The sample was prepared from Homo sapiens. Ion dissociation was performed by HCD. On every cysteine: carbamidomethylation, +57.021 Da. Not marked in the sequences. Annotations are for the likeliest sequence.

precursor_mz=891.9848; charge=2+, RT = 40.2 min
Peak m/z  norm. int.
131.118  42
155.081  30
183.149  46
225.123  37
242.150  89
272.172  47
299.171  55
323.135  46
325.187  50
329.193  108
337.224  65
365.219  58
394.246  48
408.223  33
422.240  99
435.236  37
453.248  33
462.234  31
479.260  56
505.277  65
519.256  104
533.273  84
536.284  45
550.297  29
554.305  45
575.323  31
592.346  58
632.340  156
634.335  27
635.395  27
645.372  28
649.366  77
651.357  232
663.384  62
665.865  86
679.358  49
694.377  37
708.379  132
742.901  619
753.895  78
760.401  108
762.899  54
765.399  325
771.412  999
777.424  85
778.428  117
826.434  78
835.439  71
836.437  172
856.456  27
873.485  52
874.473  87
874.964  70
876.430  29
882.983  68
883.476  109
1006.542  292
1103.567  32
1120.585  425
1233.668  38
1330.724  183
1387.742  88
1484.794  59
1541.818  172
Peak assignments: 155.081 = internal GP; 225.123 = b2-NH3; 242.150 = b2; 272.172 = y2; 299.171 = b3; 325.187 = internal PIN; 329.193 = y3; 365.219 = internal PGPI; 435.236 = b5-H2O; 453.248 = b5; 479.260 = internal PGPIN; 533.273 = b6-NH3; 550.297 = b6; 554.305 = y5; 592.346 = internal PGPINI; 634.335 = y6-NH3; 645.372 = b7-H2O; 651.357 = y6; 663.384 = b7; 665.865 = y14(2+); 694.377 = y15(2+); 708.379 = y7; 742.901 = y16(2+); 760.401 = b8-NH3; 762.899 = y17-NH3(2+); 765.399 = y8; 771.412 = y17(2+); 777.424 = b8; 835.439 = y18(2+); 836.437 = y9; 873.485 = b9-NH3; 876.430 = y10-NH3; 882.983 = prec-H2O(2+); 883.476 = prec-NH3(2+); 1006.542 = y11; 1103.567 = y12-NH3; 1120.585 = y12; 1233.668 = y13; 1330.724 = y14; 1387.742 = y15; 1484.794 = y16; 1541.818 = y17
Ranking:
* IQGPGPINIGAGGPPQGPR (very high, 99%)
Mods: none
Mass error: +0.8 ppm
Share of listed intensity explained: 79%
Source protein: Cleavage stimulation factor subunit 2 tau variant (CSTF2T, Q9H0L4)
Position in protein: 475-493
Organism: Homo sapiens
Measured neutral mass: 1781.955 Da
Residues whose order the peaks leave open: I9-G10, P15-Q16, P18-R19